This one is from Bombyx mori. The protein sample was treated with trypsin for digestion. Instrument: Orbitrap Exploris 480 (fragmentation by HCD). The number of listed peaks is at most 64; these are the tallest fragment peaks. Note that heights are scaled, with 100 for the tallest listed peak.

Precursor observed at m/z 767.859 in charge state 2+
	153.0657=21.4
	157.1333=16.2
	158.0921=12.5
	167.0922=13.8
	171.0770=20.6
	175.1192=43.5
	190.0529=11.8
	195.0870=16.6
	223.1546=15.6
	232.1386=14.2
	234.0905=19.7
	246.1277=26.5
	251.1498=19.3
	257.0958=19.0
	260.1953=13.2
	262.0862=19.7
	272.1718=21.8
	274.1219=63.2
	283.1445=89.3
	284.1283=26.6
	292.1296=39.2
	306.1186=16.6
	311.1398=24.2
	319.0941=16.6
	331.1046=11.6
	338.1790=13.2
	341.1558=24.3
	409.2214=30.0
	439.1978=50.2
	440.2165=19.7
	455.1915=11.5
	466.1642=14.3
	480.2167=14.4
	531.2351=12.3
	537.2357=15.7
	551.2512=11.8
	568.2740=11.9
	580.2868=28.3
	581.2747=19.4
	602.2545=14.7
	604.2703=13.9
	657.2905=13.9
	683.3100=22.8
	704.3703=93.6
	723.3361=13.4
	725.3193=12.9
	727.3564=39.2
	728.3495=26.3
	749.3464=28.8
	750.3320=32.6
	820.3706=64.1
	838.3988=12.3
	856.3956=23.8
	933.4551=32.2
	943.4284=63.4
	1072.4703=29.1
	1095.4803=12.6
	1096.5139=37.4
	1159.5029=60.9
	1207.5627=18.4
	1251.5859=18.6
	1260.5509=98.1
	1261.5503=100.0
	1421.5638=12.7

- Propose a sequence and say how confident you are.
  1) FYQYIHDQVGHGA, probability 99%

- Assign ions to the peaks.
  283.1445	a2
311.1398	b2
341.1558	y4
439.1978	b3
440.2165	y5
455.1915	int YQY
480.2167	int HDQV
551.2512	y6-NH3
568.2740	y6
602.2545	b4
604.2703	y11-NH3^2
683.3100	y7
723.3361	b12^2
820.3706	y8
933.4551	y9
1095.4803	b8
1096.5139	y10
1207.5627	y11-NH3
1251.5859	b10

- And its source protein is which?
  Egg-specific protein (693022, Q17219), residues 377 to 389.